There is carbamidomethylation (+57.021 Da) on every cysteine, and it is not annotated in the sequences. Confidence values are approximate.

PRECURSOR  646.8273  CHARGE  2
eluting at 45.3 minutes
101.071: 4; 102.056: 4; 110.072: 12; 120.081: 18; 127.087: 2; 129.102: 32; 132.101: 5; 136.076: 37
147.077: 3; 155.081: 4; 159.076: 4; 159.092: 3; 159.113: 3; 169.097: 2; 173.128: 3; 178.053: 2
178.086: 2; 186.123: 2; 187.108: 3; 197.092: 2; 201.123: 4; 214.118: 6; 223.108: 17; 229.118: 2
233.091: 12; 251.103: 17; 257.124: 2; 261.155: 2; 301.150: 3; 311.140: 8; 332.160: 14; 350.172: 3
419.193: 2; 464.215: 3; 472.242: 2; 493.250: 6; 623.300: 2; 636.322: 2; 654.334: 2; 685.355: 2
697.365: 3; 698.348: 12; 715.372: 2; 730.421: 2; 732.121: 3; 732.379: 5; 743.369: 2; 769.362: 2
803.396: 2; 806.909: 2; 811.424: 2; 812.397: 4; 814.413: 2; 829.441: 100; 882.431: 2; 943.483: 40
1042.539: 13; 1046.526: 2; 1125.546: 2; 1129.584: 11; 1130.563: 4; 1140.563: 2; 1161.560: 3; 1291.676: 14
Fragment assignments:
132.101 y1
732.379 y6
829.441 y7
943.483 y8
472.242 y8(2+)
1042.539 y9
1129.584 y10
251.103 b2
350.172 b3
464.215 b4
1046.526 b9
1161.560 b10
229.118 y2-18
715.372 y6-17
811.424 y7-18
233.091 b2-18
332.160 b3-18
223.108 a2
159.113 SV-28 internal
169.097 SV-18 internal
186.123 VN-28 internal
187.108 SV internal
214.118 VN internal
301.150 SVN internal
698.348 PTRVED internal
102.056 E immonium
136.076 Y immonium
Likeliest peptide: YSVNPTRVEDL
Match confidence: very strong
Formula: C56H89N15O20 | Precursor mass error: -0.6 ppm | Backbone bonds with an ion: 7 of 10 | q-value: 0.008 | Protein match: Gastrokine-1 (Gkn1, Q9CR36) | Protein's organism: Mus musculus | Residues the ladder does not order: T6-E9

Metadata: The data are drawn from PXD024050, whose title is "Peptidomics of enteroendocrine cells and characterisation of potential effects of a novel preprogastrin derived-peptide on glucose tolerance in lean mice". The sample analysed here came from Mus musculus. FACS-sorted cells or tissue homogenised in 6 M guanidine HCl, 80% acetonitrile precipitation, HLB µElution SPE, reduction and alkylation; nano-flow LC-MS/MS on Q Exactive Plus, data-dependent acquisition, PEAKS identification. Digestion: none; peptides measured without protease treatment.